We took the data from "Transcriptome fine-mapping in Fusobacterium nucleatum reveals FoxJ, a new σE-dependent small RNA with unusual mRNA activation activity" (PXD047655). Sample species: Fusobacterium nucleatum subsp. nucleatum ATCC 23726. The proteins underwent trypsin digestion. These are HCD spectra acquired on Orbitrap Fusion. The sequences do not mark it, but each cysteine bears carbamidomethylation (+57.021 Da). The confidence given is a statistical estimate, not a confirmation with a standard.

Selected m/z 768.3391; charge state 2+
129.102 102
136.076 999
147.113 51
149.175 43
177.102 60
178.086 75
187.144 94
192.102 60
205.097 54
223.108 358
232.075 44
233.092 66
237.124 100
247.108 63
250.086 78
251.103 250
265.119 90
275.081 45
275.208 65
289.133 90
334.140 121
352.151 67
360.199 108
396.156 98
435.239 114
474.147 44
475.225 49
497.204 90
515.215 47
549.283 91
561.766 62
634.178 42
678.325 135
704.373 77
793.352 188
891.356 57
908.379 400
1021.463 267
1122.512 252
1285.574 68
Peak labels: y_1-H2O at 129.102, immonium Y at 136.076, y_1 at 147.113, a_2 at 223.108, b_2-H2O at 233.092, YT-CO internal at 237.124, YT-H2O internal at 247.108, b_2 at 251.103, YT internal at 265.119, NC internal at 275.081, y_2 at 275.208, CK internal at 289.133, SYT-H2O internal at 334.140, SYT internal at 352.151, b_3-H2O at 396.156, y_3 at 435.239, DDEN internal at 474.147, b_4-H2O at 497.204, b_4 at 515.215, y_4 at 549.283, y_5 at 678.325, y_6 at 793.352, y_7-NH3 at 891.356, y_7 at 908.379, y_8 at 1021.463, y_9 at 1122.512, y_10 at 1285.574
What it could be: {"YSYTIDDENCKK": 0.99}
Chemical formula: C65H98N16O25S
Precursor error: +1.7 ppm
Backbone bonds with an ion: 10 of 11
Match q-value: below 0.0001
Source protein: Nitroreductase family protein (HMPREF0397_0979, D5RCP4)
Location: 46-57
Taxon: Fusobacterium nucleatum
Neutral mass: 1534.664 Da
Stretches of unproven order: Y1-S2